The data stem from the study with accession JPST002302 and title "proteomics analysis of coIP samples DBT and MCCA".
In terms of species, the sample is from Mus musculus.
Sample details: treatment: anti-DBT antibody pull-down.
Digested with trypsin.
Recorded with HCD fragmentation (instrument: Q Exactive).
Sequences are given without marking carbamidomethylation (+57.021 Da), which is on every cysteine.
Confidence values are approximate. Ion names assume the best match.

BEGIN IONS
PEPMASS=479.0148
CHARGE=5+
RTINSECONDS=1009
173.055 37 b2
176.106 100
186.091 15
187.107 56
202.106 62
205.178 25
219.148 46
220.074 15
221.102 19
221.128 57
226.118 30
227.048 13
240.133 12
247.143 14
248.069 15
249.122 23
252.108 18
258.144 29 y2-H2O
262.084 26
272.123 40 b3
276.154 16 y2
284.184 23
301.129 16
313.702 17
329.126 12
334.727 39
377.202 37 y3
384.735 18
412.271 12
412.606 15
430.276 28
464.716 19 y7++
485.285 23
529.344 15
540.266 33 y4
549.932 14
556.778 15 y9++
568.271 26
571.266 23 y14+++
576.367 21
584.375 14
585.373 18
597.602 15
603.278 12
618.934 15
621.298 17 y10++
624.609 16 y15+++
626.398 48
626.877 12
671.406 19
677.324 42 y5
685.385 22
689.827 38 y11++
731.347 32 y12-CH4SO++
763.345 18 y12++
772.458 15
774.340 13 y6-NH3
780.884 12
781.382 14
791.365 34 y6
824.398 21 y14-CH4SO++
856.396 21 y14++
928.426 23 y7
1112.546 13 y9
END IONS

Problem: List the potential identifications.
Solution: GDVFTCSVM[Oxidation]HEALHNHYTQ[Deamidated]K (firm)

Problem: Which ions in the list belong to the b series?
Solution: b2 and b3.

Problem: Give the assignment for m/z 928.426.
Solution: m/z 928.426 represents y7, namely the last 7 residues (HNHYTQK), charge 1+.

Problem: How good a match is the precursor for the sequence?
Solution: The m/z calculates to 479.0157, so the error is -1.8 ppm.